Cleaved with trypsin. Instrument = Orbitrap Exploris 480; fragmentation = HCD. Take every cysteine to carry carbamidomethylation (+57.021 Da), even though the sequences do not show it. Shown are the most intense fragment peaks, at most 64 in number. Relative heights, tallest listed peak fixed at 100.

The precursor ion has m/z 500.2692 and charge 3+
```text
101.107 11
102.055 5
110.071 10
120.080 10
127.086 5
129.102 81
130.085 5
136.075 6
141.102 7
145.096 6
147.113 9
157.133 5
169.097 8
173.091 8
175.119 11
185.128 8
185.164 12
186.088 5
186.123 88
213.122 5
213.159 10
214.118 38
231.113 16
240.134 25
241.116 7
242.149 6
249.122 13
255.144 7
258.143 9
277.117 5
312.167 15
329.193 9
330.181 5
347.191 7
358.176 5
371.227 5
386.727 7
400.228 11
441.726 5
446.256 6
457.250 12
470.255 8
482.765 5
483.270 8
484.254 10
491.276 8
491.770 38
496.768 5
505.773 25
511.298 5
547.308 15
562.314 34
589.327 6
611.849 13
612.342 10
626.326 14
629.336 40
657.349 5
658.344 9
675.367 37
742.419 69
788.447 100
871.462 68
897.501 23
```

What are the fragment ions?
  147.11 y(1)
  511.30 y(5)
  626.33 y(6)
  470.26 y(9)++
  505.77 y(10)++
  562.31 y(11)++
  611.85 y(12)++
  277.12 b(2)
  129.10 y(1)-H2O
  130.09 y(1)-NH3
  496.77 y(10)-H2O++
  358.18 b(3)-H2O
  102.06 a(1)
  249.12 a(2)
  101.11 imm. K
  110.07 imm. H
  120.08 imm. F

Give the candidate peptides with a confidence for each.
  EFVLANAKDAGVHK	confident

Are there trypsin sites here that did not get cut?
Total missed: 1 (after K8).

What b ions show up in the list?
b2.